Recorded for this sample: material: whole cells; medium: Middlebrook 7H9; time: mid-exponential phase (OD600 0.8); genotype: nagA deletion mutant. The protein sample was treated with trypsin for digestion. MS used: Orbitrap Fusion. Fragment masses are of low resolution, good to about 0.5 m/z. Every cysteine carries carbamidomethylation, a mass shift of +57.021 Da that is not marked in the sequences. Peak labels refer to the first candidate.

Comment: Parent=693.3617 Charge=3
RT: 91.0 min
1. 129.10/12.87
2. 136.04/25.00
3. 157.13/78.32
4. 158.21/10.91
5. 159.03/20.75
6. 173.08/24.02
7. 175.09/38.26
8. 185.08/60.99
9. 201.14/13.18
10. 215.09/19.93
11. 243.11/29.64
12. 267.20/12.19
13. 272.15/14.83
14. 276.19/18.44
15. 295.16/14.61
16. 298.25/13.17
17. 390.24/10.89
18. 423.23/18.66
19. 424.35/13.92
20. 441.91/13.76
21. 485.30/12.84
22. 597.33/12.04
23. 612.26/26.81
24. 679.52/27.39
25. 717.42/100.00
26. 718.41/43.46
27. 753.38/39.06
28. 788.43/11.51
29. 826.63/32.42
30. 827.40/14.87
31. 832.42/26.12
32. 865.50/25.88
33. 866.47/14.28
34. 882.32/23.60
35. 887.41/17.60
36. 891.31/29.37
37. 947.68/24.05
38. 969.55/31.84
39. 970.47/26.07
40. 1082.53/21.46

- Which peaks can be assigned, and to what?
  175.09 -> y1; 717.42 -> y6; 832.42 -> y7; 969.55 -> y8; 485.30 -> y8^2; 1082.53 -> y9; 679.52 -> y11^2; 826.63 -> y13^2; 891.31 -> y14^2; 947.68 -> y15^2; 185.08 -> b2; 298.25 -> b3; 272.15 -> y2-H2O; 157.13 -> a2 or y1-H2O; 718.41 -> y6 iso1

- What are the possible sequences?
  ALLEFFFQIHDPTTKDR, 0.99

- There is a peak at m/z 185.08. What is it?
  The identity of the m/z 185.08 peak is b2: the first 2 residues (AL), charge 1+.

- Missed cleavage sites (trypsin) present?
  1, namely after K15.

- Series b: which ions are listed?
  b2 and b3.